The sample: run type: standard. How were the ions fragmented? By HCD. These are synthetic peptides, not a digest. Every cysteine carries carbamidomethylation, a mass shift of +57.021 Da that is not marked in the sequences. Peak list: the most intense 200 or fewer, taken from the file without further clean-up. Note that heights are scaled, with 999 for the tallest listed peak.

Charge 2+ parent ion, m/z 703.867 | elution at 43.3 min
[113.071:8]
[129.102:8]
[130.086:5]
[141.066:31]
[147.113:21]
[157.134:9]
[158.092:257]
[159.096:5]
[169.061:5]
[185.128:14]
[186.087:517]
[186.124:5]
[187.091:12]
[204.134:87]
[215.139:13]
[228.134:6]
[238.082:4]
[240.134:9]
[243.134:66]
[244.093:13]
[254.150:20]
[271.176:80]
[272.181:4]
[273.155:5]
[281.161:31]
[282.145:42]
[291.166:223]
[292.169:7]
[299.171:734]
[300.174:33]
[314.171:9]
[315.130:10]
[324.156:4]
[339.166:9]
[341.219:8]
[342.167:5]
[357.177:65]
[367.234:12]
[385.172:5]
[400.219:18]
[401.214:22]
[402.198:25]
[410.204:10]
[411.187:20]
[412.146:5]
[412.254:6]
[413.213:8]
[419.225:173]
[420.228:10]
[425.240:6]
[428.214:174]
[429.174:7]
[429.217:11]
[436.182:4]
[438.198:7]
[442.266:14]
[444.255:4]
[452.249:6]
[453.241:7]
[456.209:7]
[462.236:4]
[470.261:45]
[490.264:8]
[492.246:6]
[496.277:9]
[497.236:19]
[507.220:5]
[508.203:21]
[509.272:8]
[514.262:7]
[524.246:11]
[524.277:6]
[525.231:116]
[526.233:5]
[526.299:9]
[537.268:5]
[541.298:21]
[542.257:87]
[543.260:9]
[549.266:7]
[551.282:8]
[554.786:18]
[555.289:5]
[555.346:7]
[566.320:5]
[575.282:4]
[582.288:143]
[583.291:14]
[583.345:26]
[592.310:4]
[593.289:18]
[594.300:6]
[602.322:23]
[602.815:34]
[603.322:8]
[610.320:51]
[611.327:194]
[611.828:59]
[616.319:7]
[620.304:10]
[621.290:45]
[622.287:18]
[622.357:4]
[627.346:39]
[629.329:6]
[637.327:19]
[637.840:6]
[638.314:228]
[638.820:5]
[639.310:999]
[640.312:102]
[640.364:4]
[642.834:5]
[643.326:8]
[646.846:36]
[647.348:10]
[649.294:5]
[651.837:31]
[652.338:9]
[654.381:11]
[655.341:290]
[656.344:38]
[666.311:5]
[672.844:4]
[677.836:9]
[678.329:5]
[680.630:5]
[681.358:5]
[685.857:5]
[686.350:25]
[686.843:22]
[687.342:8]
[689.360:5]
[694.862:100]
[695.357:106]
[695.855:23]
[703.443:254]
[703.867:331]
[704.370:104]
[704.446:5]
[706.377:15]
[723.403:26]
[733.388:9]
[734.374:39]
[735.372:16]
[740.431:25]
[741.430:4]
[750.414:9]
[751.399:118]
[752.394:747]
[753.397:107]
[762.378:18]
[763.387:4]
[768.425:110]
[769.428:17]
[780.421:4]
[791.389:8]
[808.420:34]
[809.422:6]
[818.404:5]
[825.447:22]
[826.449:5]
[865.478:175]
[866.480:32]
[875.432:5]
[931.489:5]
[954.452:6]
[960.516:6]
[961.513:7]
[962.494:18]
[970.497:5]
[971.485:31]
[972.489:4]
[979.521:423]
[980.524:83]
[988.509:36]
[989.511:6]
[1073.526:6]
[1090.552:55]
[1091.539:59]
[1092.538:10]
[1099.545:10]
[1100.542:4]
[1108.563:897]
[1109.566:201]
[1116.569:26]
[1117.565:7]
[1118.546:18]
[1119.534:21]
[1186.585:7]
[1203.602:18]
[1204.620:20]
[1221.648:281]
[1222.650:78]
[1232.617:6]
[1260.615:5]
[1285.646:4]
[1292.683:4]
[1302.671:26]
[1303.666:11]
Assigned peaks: y1 (147.113); y2 (204.134); y3 (291.166); y4 (419.225); y5 (582.288); y6 (639.310); y7 (752.394); y8 (865.478); y9 (979.521); y9++ (490.264); y10 (1108.563); y10++ (554.786); y11 (1221.648); y11++ (611.327); y12 (1292.683); y12++ (646.846); b2 (186.087); b3 (299.171); b4 (428.214); b5 (542.257); b6 (655.341); b7 (768.425); b8 (825.447); b9 (988.509); b10 (1116.569); b11 (1203.602); b12 (1260.615); y1-H2O (129.102); y1-NH3 (130.086); y2-H2O (186.124); y3-H2O (273.155); y4-H2O (401.214); y4-NH3 (402.198); y9-H2O (961.513); y9-NH3 (962.494); y10-H2O (1090.552); y10-NH3 (1091.539); y11-NH3 (1204.620); y11-H2O++ (602.322); y11-NH3++ (602.815); y12-H2O++ (637.840); b2-NH3 (169.061); b3-H2O (281.161); b3-NH3 (282.145); b4-H2O (410.204); b4-NH3 (411.187); b5-H2O (524.246); b5-NH3 (525.231); b6-H2O (637.327); b6-NH3 (638.314); b7-H2O (750.414); b7-NH3 (751.399); b8-NH3 (808.420); b9-H2O (970.497); b9-NH3 (971.485); b10-NH3 (1099.545); a2 (158.092); a3 (271.176); a4 (400.219); a5 (514.262); a6 (627.346); a7 (740.431); a9 (960.516); prec-H2O++ (694.862); prec-NH3++ (695.357); prec++ (703.867); int. AI-CO (157.134); int. AI (185.128); int. IE-CO (215.139); int. NL (228.134); int. IE (243.134); int. EN (244.093); int. AIE (314.171); int. IEN-H2O (339.166); int. NLL (341.219); int. IEN (357.177); int. GYQS (436.182); int. LGYQ (462.236); int. IENL (470.261); a2 M+1 (159.096); b2 M+1 (187.091); a3 M+1 (272.181); y3 M+1 (292.169); b3 M+1 (300.174); y4 M+1 (420.228); b4 M+1 (429.217); b5-NH3 M+1 (526.233); b5 M+1 (543.260); y10++ M+1 (555.289); y5 M+1 (583.291); y11-NH3++ M+1 (603.322); y11++ M+1 (611.828); y6 M+1 (640.312); y12++ M+1 (647.348); b6 M+1 (656.344); prec-NH3++ M+1 (695.855); prec++ M+1 (704.370); a7 M+1 (741.430); y7 M+1 (753.397); b7 M+1 (769.428); b8-NH3 M+1 (809.422); b8 M+1 (826.449); y8 M+1 (866.480); b9-NH3 M+1 (972.489); y9 M+1 (980.524); b9 M+1 (989.511); y10-NH3 M+1 (1092.538); b10-NH3 M+1 (1100.542); y10 M+1 (1109.566); b10 M+1 (1117.565); y11 M+1 (1222.650)
Candidate sequences: {"NAIENLLGYQSGK": "99%"}
Modified residues: none | Monoisotopic mass: 1405.7201 Da | Explained intensity: 89% | Cleavages seen: 12 of 12 | Measured neutral mass: 1405.719 Da | Order not fixed by the main ion series: none